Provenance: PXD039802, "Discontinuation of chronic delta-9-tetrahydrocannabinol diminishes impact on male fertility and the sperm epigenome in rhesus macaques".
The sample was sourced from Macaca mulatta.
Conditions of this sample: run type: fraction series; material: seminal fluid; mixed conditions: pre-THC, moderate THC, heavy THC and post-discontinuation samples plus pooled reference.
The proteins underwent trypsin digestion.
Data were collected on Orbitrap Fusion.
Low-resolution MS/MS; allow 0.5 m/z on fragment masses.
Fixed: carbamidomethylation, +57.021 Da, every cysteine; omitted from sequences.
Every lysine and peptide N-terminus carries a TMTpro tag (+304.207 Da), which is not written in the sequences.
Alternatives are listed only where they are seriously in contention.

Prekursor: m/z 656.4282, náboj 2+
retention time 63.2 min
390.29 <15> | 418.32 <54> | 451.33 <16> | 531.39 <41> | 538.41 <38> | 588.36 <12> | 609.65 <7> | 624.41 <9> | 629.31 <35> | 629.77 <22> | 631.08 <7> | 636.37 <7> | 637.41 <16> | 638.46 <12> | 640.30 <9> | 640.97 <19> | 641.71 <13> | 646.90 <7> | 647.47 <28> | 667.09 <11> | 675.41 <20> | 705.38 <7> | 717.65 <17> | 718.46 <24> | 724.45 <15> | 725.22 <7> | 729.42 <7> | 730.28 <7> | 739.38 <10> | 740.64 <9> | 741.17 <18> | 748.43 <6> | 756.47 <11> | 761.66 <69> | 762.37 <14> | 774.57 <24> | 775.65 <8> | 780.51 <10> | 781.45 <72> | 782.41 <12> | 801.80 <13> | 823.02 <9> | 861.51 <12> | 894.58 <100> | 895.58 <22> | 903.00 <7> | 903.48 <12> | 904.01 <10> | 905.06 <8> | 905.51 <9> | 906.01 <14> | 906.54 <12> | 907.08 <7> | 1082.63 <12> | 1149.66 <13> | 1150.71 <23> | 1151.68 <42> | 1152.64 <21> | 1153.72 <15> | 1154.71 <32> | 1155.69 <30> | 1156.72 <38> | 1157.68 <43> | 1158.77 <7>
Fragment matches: [(451.33, "y1"), (538.41, "y2"), (637.41, "y3"), (724.45, "y4"), (781.45, "y5"), (894.58, "y6"), (418.32, "b1"), (531.39, "b2"), (588.36, "b3"), (675.41, "b4"), (774.57, "b5"), (861.51, "b6"), (756.47, "b5-H2O"), (390.29, "a1"), (775.65, "b5+i"), (782.41, "y5+i"), (895.58, "y6+i")]
Peptide candidates:
  IIGSVSK 99%
Molecular formula: C47[13C]14H108N10[15N]4O16 | Precursor error: -0.0 ppm | Matched intensity: 39% | Bond coverage: 6 of 6 | Observed mass: 1310.842 Da